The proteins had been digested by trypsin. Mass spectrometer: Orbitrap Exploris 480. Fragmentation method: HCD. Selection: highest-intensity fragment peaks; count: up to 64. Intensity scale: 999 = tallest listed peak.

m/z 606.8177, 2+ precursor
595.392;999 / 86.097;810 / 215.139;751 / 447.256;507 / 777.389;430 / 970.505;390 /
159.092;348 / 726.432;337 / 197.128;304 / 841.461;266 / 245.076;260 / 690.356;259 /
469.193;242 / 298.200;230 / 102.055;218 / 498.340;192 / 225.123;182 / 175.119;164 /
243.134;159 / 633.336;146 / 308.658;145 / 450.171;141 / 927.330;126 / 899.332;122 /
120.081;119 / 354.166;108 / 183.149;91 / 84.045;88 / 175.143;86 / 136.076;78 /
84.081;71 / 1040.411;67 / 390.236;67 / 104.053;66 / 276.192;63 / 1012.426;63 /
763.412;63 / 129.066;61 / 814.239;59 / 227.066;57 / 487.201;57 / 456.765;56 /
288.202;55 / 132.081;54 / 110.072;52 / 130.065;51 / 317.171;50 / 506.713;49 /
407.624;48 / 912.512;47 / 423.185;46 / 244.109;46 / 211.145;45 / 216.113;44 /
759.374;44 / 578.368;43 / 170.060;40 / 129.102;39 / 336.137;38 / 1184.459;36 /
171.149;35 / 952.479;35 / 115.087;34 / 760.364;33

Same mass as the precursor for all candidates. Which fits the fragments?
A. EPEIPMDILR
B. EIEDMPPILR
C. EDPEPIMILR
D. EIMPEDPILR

B - EIEDMPPILR. The b and y ion matches total 2 for A, 10 for B, 3 for C and 5 for D.

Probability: 99%
Identified fragments:
m/z 175.119: y(1)
m/z 288.202: y(2)
m/z 498.340: y(4)
m/z 595.392: y(5)
m/z 298.200: y(5)++
m/z 726.432: y(6)
m/z 841.461: y(7)
m/z 970.505: y(8)
m/z 243.134: b(2)
m/z 487.201: b(4)
m/z 578.368: y(5)-NH3
m/z 225.123: b(2)-H2O
m/z 354.166: b(3)-H2O
m/z 469.193: b(4)-H2O
m/z 102.055: a(1)
m/z 215.139: a(2)
m/z 183.149: internal PI-CO
m/z 211.145: internal PI
m/z 227.066: internal ED-H2O
m/z 245.076: internal ED
m/z 84.045: imm. E-H2O
m/z 86.097: imm. L/I
m/z 104.053: imm. M